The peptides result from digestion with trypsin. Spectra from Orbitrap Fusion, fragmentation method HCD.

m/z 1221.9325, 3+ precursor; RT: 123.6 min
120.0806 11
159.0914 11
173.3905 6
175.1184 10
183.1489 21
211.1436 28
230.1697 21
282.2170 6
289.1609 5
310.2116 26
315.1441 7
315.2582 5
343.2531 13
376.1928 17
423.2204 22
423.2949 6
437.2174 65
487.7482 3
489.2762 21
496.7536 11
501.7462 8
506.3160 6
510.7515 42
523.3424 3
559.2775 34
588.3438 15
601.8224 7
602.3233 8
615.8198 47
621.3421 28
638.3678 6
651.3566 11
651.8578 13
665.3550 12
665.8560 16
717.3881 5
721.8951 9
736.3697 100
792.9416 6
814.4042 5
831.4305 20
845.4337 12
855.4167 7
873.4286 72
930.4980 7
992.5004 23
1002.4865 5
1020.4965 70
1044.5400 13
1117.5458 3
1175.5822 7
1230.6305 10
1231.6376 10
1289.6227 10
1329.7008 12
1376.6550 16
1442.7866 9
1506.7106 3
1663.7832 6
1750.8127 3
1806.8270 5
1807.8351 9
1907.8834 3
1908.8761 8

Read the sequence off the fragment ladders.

The precursor ion (m/z 1221.9325, charge 3+) has a neutral mass of 3662.776 Da.

Stepping through the y ions from the C-terminus, beginning from water plus a proton (19.018):
y1 175.1184: +156.1006 = R
y2 289.1609: +114.0425 = N
y3 376.1928: +87.0319 = S
y4 489.2762: +113.0834 = L/I
y5 588.3438: +99.0676 = V
y6 717.3881: +129.0443 = E
y7 831.4305: +114.0424 = N
y8 930.4980: +99.0675 = V
y9 1044.5400: +114.0420 = N
y10 1175.5822: +131.0422 = M
y11 1289.6227: +114.0405 = N
y12 1376.6550: +87.0323 = S
y? 1806.8270: +430.1720 = an unassigned stretch
y? 1907.8834: +101.0564 = T
Subtracting the last y ion from MH+: 1755.90 = an unassigned stretch

b series, N-terminal end first, starting from the mass of a proton (1.007):
b1 343.2531: +342.2458 = L/I with the terminal +229.16
b2 506.3160: +163.0629 = Y
b3 621.3421: +115.0261 = D
b4 736.3697: +115.0276 = D
b5 873.4286: +137.0589 = H
b6 1020.4965: +147.0679 = F
b7 1117.5458: +97.0493 = P
b8 1230.6305: +113.0847 = L/I
b9 1329.7008: +99.0703 = V
b10 1442.7866: +113.0858 = L/I

The complement of y 1907.8834 lies 314.12 from b 1442.7866: a mass that would fit Q + W

Combined: (+229.16)-LYDDHFPLVL{314.12}T{430.1720}SNMNVNEVLSNR. These steps give only the mass of each gap. L is written for L/I.

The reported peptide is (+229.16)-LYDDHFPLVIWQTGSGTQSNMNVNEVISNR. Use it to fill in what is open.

314.12 Da is WQ, whose residues add up to 314.138.
430.1720 Da is GSGTQ, whose residues add up to 430.181.
Total: 3662.799 Da calculated, 3662.776 Da from the precursor.

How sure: very likely
Peaks accounted for: 736.3697 = b4; 873.4286 = b5; 1020.4965 = b6; 437.2174 = b5^2; 615.8198 = b8^2; 510.7515 = b6^2; 559.2775 = b7^2; 621.3421 = b3; 211.1436 = internal PL; 310.2116 = internal PLV; 992.5004 = b15-H2O^2; 183.1489 = internal PL-CO; 230.1697 = intact tag; 489.2762 = y4; 831.4305 = y7; 376.1928 = y3; 1376.6550 = y12; 665.8560 = b9^2 iso1; 588.3438 = y5; 343.2531 = b1; 1044.5400 = y9; 665.3550 = b9^2; 845.4337 = a5; 1329.7008 = b9; 159.0914 = Imm-W; 120.0806 = Imm-F; 1231.6376 = b8 iso1; 1289.6227 = y11; 1230.6305 = b8; 175.1184 = y1; 1807.8351 = y17 iso1; 1442.7866 = b10; 721.8951 = b10^2; 501.7462 = b6-H2O^2; 855.4167 = b5-H2O; 930.4980 = y8; 315.1441 = internal WQ; 1175.5822 = y10; 506.3160 = b2; 423.2949 = internal PLVI; 1806.8270 = y17; 814.4042 = y7-NH3; 315.2582 = a1; 1002.4865 = b6-H2O; 289.1609 = y2; 717.3881 = y6; 1907.8834 = y18; 1117.5458 = b7